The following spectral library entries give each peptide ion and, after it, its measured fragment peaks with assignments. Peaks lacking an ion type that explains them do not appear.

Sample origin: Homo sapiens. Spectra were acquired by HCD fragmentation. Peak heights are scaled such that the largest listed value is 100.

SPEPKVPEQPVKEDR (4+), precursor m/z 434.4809
101.07 | 22 = imm. Q
102.06 | 22 = imm. E
157.10 | 45 = a2
175.12 | 56 = y1
185.09 | 19 = b2
290.15 | 23 = y2
325.22 | 21 = int PKV
355.16 | 32 = int PEQ
366.52 | 41 = y9^3+
372.21 | 20 = y6^2+
412.72 | 25 = y14^4+
419.19 | 21 = y3
427.23 | 11 = y7-H2O^2+
427.72 | 33 = y7-NH3^2+
547.29 | 41 = y4
549.28 | 100 = y9^2+
598.82 | 11 = y10^2+
743.40 | 97 = y6
1097.55 | 18 = y9
Match confidence: very high